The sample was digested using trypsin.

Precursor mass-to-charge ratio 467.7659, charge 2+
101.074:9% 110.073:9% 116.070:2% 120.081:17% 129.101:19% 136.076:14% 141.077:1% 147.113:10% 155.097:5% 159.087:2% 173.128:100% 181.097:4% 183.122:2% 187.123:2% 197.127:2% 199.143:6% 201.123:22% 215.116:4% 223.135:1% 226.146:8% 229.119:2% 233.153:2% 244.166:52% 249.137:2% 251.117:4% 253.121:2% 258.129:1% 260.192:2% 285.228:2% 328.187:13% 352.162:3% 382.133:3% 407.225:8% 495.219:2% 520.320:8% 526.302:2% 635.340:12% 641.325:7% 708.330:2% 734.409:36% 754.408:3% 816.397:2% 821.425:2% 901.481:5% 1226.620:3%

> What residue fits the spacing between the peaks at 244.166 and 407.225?
Delta = 163.059; match: tyrosine (Y) (residue mass 163.063).

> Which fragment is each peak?
y(1) +K at 147.113, y(2) +P at 244.166, y(3) +Y at 407.225, y(5) +DL at 635.340, y(6) +V at 734.409, b(2) +TV at 201.123, y(1)-H2O at 129.101, a(2) at 173.128, VV internal at 199.143, DL internal at 229.119, VDL internal at 328.187, imm Y at 136.076

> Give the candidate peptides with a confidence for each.
TVVDLYPK
How sure: 0.99
Looks chimeric with: LGNAM(+15.99)FIDEHLK, 3+, precursor 468.57. Ions: y(4) at 526.302, y(5) at 641.325, y(6) at 754.408, y(7) at 901.481